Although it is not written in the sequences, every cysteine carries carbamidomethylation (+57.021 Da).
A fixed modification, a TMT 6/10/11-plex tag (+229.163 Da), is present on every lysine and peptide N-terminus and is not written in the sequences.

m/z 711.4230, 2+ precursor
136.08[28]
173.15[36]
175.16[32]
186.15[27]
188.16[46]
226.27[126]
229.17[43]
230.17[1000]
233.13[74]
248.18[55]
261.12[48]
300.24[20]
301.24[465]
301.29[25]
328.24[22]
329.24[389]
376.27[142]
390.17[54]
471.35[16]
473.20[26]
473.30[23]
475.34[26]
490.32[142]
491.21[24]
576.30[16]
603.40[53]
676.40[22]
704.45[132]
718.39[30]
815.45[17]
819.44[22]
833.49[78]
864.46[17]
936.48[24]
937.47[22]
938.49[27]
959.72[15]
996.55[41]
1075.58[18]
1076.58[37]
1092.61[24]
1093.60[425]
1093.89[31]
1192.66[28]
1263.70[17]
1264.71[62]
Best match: VPYETLNK, almost certain, 99%
Modifications: only the fixed ones
Elemental formula: C60[13C]8H110N12[15N]2O18
Theoretical neutral mass: 1420.8332 Da
Precursor mass error: -1.2 ppm
Share of listed intensity explained: 79%
Bond coverage: 7 of 7
Taxon: Homo sapiens
Measured neutral mass: 1420.831 Da
Order not fixed by the main ion series: none
Identified fragments: 230.17 -> tag ion | 301.24 -> a1 | 1093.60 -> y7 | 329.24 -> b1 | 376.27 -> y1 | 490.32 -> y2 | 704.45 -> y4 | 833.49 -> y5 | 233.13 -> internal PY-CO | 390.17 -> internal PYE | 603.40 -> y3 | 261.12 -> internal PY | 996.55 -> y6 | 1076.58 -> y7-NH3 | 718.39 -> b4 | 136.08 -> Y immonium | 491.21 -> internal PYET | 819.44 -> b5

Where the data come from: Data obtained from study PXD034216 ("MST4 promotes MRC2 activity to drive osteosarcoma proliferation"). This sample is of Homo sapiens origin. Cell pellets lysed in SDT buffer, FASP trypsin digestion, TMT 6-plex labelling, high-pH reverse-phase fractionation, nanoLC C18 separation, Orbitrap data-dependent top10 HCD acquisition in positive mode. Conditions of this sample: strain: SaOS-2; material: osteosarcoma cells; tmt mix: MST4 overexpression and empty vector control, three replicates each. The proteins were cleaved with trypsin. The peptide ions were fragmented by HCD; the mass spectrometer was Orbitrap Fusion.